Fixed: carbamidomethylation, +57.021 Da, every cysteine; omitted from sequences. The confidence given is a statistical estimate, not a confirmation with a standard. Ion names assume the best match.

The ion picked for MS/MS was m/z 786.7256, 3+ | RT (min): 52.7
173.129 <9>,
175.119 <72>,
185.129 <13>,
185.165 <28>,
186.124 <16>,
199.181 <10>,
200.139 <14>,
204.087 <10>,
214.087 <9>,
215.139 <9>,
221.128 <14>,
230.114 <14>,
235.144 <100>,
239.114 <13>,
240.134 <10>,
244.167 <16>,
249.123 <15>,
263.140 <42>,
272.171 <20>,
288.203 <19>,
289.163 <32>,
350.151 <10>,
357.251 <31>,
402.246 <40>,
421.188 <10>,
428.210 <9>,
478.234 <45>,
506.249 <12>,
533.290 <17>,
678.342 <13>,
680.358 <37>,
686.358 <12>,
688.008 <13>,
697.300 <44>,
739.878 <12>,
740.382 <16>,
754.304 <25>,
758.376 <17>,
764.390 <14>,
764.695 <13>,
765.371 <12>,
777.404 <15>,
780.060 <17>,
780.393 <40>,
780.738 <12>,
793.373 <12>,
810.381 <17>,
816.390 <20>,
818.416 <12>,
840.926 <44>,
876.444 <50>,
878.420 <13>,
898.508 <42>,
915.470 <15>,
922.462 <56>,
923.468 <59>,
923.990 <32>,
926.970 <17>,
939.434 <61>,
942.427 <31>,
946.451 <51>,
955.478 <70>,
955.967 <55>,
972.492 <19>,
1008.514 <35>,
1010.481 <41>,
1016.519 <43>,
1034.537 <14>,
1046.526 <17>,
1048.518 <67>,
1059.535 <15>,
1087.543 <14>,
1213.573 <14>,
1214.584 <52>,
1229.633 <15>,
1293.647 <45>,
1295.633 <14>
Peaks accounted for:
| m/z | ion |
|---|---|
| 230.114 | internal GTA |
| 235.144 | a2 |
| 263.140 | b2 |
| 478.234 | y4 |
| 739.878 | y13++ |
| 740.382 | y13++ iso1 |
| 840.926 | y15++ |
| 876.444 | y16++ |
| 926.970 | y17++ |
| 955.478 | y18++ |
| 1016.519 | y19-CH4SO++ |
| 1048.518 | y19++ |
| 1229.633 | y11-CH4SO |
| 1293.647 | y11 |
Sequence: VYWGTATTGKPHIGYFTPM(ox)SK
Est. probability: 99%
Molecular formula: C110H160N26O30S
Error: +1.5 ppm
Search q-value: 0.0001
Residues the ladder does not order: V1-Y2, G9-K10, P11-T17, P18-K21

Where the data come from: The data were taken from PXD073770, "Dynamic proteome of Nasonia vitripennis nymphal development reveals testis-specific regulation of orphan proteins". Taxon: Nasonia vitripennis. Proteins were digested with trypsin. Instrument of acquisition: Q Exactive HF.